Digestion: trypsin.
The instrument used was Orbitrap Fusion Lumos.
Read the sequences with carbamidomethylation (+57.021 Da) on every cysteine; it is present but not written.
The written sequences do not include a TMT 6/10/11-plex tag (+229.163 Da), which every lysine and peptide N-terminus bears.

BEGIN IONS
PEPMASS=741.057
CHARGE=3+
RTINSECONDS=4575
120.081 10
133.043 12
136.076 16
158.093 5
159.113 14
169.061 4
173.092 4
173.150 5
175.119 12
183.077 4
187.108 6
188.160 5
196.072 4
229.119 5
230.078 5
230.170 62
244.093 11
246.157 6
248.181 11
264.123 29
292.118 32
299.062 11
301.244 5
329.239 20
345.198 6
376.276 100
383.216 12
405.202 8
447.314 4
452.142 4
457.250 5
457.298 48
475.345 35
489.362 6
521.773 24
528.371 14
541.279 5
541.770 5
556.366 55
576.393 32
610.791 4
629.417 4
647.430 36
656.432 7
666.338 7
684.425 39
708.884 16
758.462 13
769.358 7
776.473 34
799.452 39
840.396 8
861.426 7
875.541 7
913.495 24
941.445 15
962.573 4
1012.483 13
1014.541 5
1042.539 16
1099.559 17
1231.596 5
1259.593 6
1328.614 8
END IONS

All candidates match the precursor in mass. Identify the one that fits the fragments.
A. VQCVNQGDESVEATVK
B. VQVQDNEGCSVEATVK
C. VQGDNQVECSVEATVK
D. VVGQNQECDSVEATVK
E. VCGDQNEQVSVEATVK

Candidate B.

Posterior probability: 99%
Assignments:
133.043  imm C(cam)
159.113  int. SV-CO
173.092  int. AT
187.108  int. SV
229.119  int. VE
230.078  int. DN
230.170  tag ion
244.093  int. QD
301.244  a1
329.239  b1
376.276  y1
457.298  b2
475.345  y2
528.371  a3
556.366  b3
576.393  y3
629.417  y4-H2O
647.430  y4
656.432  a4
684.425  b4
758.462  y5-H2O
776.473  y5
799.452  b5
875.541  y6
913.495  b6
962.573  y7
1014.541  a7
1042.539  b7
1099.559  b8
1231.596  a9
1259.593  b9
1328.614  b10-H2O